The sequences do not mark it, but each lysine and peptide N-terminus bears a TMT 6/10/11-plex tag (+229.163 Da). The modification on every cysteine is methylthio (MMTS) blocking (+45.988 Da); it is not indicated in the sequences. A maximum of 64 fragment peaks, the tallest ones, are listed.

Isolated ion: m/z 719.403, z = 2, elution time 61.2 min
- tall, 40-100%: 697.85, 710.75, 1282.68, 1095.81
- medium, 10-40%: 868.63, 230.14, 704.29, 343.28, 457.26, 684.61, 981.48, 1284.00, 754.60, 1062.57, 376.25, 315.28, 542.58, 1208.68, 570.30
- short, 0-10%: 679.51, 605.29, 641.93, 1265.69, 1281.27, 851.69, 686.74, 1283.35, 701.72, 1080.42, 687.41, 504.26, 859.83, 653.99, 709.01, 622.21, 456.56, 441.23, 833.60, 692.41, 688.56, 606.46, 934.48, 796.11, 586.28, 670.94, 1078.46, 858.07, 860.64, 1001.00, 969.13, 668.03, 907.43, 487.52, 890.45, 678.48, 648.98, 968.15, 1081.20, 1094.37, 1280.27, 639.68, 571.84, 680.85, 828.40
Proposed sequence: INLNCTQK, probability 99%
Chemical formula: C55[13C]8H110N14[15N]2O17S2 | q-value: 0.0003 | Source protein: NIF3-like protein 1 (NIF3L1, Q9GZT8) | Location: 209-216 | Order taken from the database: none
Labelled peaks:
mz,ion
710.75,p-H2O(2+)
1095.81,y7
868.63,y5
343.28,b1
457.26,b2
684.61,b4
981.48,y6
754.60,y4
1062.57,b7
376.25,y1
315.28,a1
542.58,a3
570.30,b3
605.29,y3
504.26,y2
833.60,b5
606.46,y3+i
934.48,b6
1078.46,y7-NH3

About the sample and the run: Species sampled: Homo sapiens. The study builds a cell-free 3D model of myxoid liposarcoma by decellularising patient-derived xenograft tumours grown in nude mice. Mass spectrometry characterised the protein composition of the scaffolds (four replicates), which were then repopulated with sarcoma cells with or without FUS::DDIT3 expression and studied by RNA sequencing. Experimental condition: material: decellularised tumour scaffold; clinical group: myxoid liposarcoma. Cleavage enzyme: trypsin. Acquisition details: instrument Orbitrap Fusion, fragmentation CID. Fragment tolerance: 0.5 m/z.